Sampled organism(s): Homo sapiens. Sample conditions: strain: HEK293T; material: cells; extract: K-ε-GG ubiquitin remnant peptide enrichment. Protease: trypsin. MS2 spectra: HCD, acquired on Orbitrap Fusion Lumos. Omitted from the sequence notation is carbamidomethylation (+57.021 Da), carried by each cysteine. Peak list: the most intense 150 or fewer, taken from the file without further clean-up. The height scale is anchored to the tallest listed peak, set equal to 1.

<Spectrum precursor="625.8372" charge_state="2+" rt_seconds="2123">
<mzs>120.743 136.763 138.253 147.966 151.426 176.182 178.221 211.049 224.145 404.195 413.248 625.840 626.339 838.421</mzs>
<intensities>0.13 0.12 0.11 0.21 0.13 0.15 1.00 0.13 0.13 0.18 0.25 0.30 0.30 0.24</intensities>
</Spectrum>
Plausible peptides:
* IGK[GG]PHTVPCK | 60%
Measured neutral mass: 1249.660 Da
Labelled peaks: 404.195 y3 +PCK | 838.421 y7 | 413.248 b3 +IGK[GG] | 625.840 precursor++ | 626.339 precursor++ isotope